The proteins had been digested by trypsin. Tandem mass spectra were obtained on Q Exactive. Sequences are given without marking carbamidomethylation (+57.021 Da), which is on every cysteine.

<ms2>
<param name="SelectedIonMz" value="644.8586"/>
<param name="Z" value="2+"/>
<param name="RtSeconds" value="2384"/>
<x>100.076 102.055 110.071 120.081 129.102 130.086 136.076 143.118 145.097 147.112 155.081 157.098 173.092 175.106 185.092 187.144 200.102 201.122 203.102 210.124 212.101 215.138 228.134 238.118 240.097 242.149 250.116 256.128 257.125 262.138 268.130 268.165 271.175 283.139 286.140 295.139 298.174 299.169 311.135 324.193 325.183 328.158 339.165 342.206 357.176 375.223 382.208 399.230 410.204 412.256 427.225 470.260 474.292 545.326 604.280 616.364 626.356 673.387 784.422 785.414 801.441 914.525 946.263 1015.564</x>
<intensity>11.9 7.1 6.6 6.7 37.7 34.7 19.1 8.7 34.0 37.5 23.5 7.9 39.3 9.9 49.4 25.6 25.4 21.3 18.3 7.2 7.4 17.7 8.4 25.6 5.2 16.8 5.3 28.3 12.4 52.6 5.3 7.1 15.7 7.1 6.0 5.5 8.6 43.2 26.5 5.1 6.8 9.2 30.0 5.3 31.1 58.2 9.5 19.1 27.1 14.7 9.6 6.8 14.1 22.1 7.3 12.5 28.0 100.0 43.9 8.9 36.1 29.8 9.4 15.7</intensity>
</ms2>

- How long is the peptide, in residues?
  It contains 13 residues.

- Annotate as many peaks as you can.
  y1 +K 147.112; y2 +D 262.138; y3 +I 375.223; y4 +V 474.292; y5 +A 545.326; y6 +A 616.364; y7 +G 673.387; y8 +Q 801.441; y9 +L 914.525; y10 +T 1015.564; b2 +AT 173.092; y1-18 129.102; y1-17 130.086; y8-17 784.422; b2-18 155.081; b3-18 256.128; b4-18 357.176; b5-18 470.260; a2 145.097; internal-TT-28 175.106; internal-TT-18 185.092; internal-TL-28 187.144; internal-GAA 200.102; internal-TT 203.102; internal-TL 215.138; internal-LQ 242.149; internal-QGA 257.125; internal-LQG 299.169; internal-QGAA 328.158

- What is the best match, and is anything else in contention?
  ATTTLQGAAVIDK [0.99]

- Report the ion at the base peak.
  The peak at m/z 673.387 is the ion y7, which here means the last 7 residues (GAAVIDK), charge 1+.

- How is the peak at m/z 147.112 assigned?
  Assignment for m/z 147.112: y1, i.e. the last residue (K), charge 1+.